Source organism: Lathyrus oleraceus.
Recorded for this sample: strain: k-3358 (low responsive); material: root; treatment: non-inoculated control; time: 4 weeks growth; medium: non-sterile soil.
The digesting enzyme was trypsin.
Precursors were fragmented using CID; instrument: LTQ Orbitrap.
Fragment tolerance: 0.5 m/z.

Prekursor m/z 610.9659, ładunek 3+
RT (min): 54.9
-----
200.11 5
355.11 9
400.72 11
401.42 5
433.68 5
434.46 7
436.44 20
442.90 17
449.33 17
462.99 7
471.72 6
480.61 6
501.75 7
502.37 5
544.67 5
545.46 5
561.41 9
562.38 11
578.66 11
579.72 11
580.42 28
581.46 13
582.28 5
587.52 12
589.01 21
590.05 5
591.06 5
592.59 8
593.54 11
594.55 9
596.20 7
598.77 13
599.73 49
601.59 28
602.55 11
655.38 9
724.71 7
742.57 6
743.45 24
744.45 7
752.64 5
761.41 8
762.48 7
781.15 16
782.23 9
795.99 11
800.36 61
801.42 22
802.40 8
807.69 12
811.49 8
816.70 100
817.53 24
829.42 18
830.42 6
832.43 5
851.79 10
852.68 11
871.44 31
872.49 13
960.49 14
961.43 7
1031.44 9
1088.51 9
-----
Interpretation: AQALRDSSMAGYMSSKK (99%)
Elemental formula: C75H127N23O26S2 | Calculated mass: 1829.8764 Da | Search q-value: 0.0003 | Observed mass: 1829.876 Da | Residues whose order the peaks leave open: L4-D6, S14-K17
Peaks accounted for: 449.33 (y4); 580.42 (y5 +M); 743.45 (y6 +Y); 800.36 (y7 +G); 400.72 (y7^2); 871.44 (y8 +A); 436.44 (y8^2); 501.75 (y9^2 +M); 589.01 (y11^2 +SS); 781.15 (y14^2 +LRD); 816.70 (y15^2 +A); 587.52 (y16^3 +Q); 200.11 (b2 +AQ); 655.38 (b6); 829.42 (b8 +SS); 960.49 (b9 +M); 1031.44 (b10 +A); 1088.51 (b11 +G); 811.49 (b8-18); 471.72 (b9-18^2); 562.38 (y5-18 or b16^3); 581.46 (y5 M+1); 744.45 (y6 M+1); 801.42 (y7 M+1); 830.42 (b8 M+1); 872.49 (y8 M+1); 961.43 (b9 M+1)